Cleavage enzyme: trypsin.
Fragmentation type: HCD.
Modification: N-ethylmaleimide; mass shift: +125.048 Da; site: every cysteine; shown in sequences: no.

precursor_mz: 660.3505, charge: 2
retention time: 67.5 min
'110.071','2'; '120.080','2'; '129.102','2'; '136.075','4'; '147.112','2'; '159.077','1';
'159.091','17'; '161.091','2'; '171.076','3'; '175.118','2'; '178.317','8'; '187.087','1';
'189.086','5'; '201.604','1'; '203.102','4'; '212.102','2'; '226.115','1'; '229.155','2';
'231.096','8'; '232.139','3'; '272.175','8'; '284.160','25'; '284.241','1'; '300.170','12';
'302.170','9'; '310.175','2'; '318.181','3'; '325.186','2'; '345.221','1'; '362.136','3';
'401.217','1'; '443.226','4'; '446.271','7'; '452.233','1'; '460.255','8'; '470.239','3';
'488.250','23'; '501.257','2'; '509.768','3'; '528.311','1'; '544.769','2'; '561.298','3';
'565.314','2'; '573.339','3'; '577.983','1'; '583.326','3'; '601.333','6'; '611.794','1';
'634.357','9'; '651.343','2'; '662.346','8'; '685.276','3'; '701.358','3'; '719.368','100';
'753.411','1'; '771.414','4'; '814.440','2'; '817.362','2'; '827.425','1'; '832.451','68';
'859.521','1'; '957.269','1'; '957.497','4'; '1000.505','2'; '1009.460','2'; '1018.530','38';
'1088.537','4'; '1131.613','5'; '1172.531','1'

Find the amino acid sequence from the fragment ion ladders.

Precursor at m/z 660.3505 and 2+, hence neutral mass 1318.686 Da.

Reading from the C-terminal end, the y series starts at water plus a proton (19.018):
y1 175.118: +156.100 = R
y2 232.139: +57.021 = G
y3 345.221: +113.082 = L/I
y4 446.271: +101.050 = T
y5 561.298: +115.027 = D
y6 662.346: +101.048 = T
y7 719.368: +57.022 = G
y8 832.451: +113.083 = L/I
y9 1018.530: +186.079 = W
y10 1131.613: +113.083 = L/I
Mass difference, last y ion to MH+: 188.08 = a gap that may be G + M, or S + T (this step gives no order)

b ladder, read from the N-terminal end, beginning with a proton (1.007):
b2 189.086: +188.079 = a gap that may be G + M, or S + T (this step gives no order)
b3 302.170: +113.084 = L/I
b4 488.250: +186.080 = W
b5 601.333: +113.083 = L/I

That gives [188.079 Da]LWLGTDTLGR; these steps do not settle the rest. Read L as L or I.

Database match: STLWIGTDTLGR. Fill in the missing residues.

188.079 Da is ST, whose residues add up to 188.080.
Total: 1318.688 Da calculated, 1318.686 Da from the precursor.

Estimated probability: 99%
Identified fragments: [(159.08, "GT internal"), (159.09, "imm W"), (161.09, "a2"), (171.08, "b2-H2O"), (175.12, "y1"), (189.09, "b2"), (232.14, "y2"), (272.18, "LW-CO internal"), (284.16, "b3-H2O"), (300.17, "LW internal"), (302.17, "b3"), (345.22, "y3"), (401.22, "TLW internal"), (446.27, "y4"), (460.26, "a4"), (470.24, "b4-H2O"), (488.25, "b4"), (501.26, "y9-NH3++"), (509.77, "y9++"), (561.30, "y5"), (573.34, "a5"), (583.33, "b5-H2O"), (601.33, "b5"), (651.34, "precursor-H2O++"), (662.35, "y6"), (701.36, "y7-H2O"), (719.37, "y7"), (814.44, "y8-H2O"), (832.45, "y8"), (1018.53, "y9"), (1131.61, "y10")]